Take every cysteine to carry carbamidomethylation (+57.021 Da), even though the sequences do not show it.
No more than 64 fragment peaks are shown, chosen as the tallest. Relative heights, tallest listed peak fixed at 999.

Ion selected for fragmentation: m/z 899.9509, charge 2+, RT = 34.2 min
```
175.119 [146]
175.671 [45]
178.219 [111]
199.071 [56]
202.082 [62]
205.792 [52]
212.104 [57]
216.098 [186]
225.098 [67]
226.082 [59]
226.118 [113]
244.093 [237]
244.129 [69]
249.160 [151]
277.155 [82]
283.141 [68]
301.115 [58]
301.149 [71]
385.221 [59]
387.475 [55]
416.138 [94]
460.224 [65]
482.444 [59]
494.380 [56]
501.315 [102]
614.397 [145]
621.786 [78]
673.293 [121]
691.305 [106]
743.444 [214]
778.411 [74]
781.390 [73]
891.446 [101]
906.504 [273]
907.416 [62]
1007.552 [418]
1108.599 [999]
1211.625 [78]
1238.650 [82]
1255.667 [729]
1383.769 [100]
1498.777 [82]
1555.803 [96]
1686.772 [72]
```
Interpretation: NEGDKFTTYEIVNIR
Estimated probability: 99%
Modifications: none; Calculated monoisotopic mass: 1797.8897 Da; Explained intensity: 76%; Backbone bonds with an ion: 11 of 14; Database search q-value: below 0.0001; Species: Flavobacterium johnsoniae; Residues the ladder does not order: N1-E2, V12-I14
Fragment ions:
* 175.12 = y1
* 501.32 = y4
* 614.40 = y5
* 743.44 = y6
* 906.50 = y7
* 1007.55 = y8
* 1108.60 = y9
* 1255.67 = y10
* 1383.77 = y11
* 1498.78 = y12
* 1555.80 = y13
* 778.41 = y13++
* 244.09 = b2
* 301.12 = b3
* 416.14 = b4
* 691.31 = b6
* 385.22 = y3-NH3
* 1238.65 = y10-NH3
* 226.08 = b2-H2O
* 673.29 = b6-H2O
* 216.10 = a2
* 891.45 = precursor-NH3++
* 244.13 = internal-DK
* 301.15 = internal-GDK

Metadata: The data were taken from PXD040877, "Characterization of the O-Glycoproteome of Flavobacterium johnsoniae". Sample species: Flavobacterium johnsoniae UW101. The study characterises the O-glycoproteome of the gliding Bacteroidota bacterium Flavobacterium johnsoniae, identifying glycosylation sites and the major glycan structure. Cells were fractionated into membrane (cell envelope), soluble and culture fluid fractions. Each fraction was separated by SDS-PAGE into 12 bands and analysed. Recorded for this sample: strain: UW101; extract: SDS-PAGE gel bands, trypsin digest. Enzymatic digestion was performed using trypsin. The data come from Orbitrap Fusion Lumos.